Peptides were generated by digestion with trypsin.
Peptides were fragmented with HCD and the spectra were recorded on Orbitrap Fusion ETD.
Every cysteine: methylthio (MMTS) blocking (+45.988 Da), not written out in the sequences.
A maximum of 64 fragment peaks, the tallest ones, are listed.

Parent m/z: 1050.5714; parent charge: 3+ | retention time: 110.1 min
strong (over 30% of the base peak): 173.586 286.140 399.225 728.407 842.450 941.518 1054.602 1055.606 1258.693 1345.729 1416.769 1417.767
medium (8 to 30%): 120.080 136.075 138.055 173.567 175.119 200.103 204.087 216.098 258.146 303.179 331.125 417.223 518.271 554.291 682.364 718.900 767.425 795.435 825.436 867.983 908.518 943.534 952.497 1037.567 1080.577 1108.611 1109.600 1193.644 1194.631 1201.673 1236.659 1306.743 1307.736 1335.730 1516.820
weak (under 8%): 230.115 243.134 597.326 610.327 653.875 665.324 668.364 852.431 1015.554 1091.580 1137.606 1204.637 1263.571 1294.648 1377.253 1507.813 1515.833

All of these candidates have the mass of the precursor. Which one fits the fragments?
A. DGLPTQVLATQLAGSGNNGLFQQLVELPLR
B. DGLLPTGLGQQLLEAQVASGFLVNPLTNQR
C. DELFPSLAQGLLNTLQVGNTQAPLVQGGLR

B (DGLLPTGLGQQLLEAQVASGFLVNPLTNQR). Looking at matched b and y ions, we get 2 for A, 20 for B and 1 for C.

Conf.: 0.99
Peak labels: F immonium at 120.080, y1 at 175.119, internal AQ at 200.103, internal TN at 216.098, internal LE at 243.134, a3 at 258.146, b3 at 286.140, y2 at 303.179, b4 at 399.225, y3 at 417.223, y4 at 518.271, internal PLTNQ at 554.291, b6 at 597.326, y6 at 728.407, b8 at 767.425, y7-NH3 at 825.436, y7 at 842.450, y8 at 941.518, y9-NH3 at 1037.567, y9 at 1054.602, y9 13C at 1055.606, b11 at 1080.577, b12 at 1193.644, y10 at 1201.673, y11 at 1258.693, b13 at 1306.743, b13 13C at 1307.736, y12 at 1345.729, y13 at 1416.769, b14-H2O at 1417.767, y14 at 1515.833